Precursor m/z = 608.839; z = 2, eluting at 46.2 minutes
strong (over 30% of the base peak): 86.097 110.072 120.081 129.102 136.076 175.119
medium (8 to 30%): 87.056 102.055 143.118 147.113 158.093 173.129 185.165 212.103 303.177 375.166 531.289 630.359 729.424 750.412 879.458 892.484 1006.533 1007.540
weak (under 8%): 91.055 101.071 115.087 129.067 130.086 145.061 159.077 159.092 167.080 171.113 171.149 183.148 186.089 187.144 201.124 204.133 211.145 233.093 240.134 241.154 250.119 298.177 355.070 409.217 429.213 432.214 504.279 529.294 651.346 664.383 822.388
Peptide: LPNYVVVEQR
Posterior probability: 99%
Mods: none; Elemental formula: C55H89N15O16; Intensity explained: 58%; Precursor neutral mass: 1215.663 Da; Stretches of unproven order: L1-P2
Ion assignments:
- imm L/I, 86.097
- imm N, 87.056
- imm Q, 101.071
- imm E, 102.055
- imm Y, 136.076
- y1-NH3, 158.093
- y1, 175.119
- a2, 183.148
- b2, 211.145
- int. PN, 212.103
- y2, 303.177
- int. PNY, 375.166
- y3, 432.214
- y4, 531.289
- y5, 630.359
- y6, 729.424
- y7, 892.484
- y8, 1006.533
- y8 iso1, 1007.540

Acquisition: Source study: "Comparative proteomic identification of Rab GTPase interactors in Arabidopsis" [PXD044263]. Species: Arabidopsis thaliana. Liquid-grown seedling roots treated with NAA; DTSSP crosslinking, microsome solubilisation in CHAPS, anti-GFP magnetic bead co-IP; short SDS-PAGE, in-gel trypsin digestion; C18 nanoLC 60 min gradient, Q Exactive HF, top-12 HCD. Sample details: strain: Col-0; material: roots; treatment: naphthyl acetic acid; dose: 5 µM; time: 3 days after treatment (17 days growth); medium: 0.3x Murashige and Skoog, 1% sucrose, liquid; extract: anti-GFP co-immunoprecipitation of crosslinked microsomes. Enzyme used for proteolysis: trypsin.